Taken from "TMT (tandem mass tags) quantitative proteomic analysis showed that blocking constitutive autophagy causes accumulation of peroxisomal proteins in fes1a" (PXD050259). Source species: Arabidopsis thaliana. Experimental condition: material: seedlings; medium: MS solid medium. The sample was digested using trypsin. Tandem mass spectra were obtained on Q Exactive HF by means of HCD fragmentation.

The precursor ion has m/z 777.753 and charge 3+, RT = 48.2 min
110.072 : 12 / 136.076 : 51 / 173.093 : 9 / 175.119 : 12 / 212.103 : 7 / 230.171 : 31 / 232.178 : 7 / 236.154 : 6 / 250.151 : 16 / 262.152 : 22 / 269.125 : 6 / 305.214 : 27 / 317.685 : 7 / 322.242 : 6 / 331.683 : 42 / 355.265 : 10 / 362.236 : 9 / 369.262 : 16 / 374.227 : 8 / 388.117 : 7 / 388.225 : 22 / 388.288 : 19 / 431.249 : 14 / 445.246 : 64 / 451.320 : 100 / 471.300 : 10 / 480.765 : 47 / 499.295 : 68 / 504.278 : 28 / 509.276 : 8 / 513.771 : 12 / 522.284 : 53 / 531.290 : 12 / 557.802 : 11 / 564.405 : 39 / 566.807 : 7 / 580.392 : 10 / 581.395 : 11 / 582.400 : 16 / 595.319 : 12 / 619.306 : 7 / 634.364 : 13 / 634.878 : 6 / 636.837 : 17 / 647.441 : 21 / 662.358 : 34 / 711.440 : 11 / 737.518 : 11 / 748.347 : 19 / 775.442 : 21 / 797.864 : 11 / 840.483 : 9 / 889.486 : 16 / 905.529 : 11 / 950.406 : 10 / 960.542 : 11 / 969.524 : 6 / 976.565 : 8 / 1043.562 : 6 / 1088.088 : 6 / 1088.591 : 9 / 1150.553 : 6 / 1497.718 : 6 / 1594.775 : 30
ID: (tmtpro)-K(tmtpro)PPSYSISDEDLESR
How sure: 0.99
Could also be: n/a
Modifications: a TMTpro tag on the N-terminus and a TMTpro tag on K1 | Elemental formula: C89[13C]14H165N21[15N]4O35 | Monoisotopic mass: 2330.2251 Da | Matched intensity: 19% | Backbone bonds with an ion: 8 of 14 | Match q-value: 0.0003 | From protein: GCN5-related N-acetyltransferase 1, chloroplastic (SNAT2, Q9C666) | Residues: 42-56 | Protein's organism: Arabidopsis thaliana | Order not fixed by the main ion series: P2-S6, S8-D9, L12-E13
Peak assignments:
ion	m/z
y1	175.119
y2	262.152
y4	504.278
y5	619.306
y6	748.347
y8	950.406
y14^2	797.864
b1	737.518
b1^2	369.262
b6^2	634.878
Imm-Y	136.076
tag ion	305.214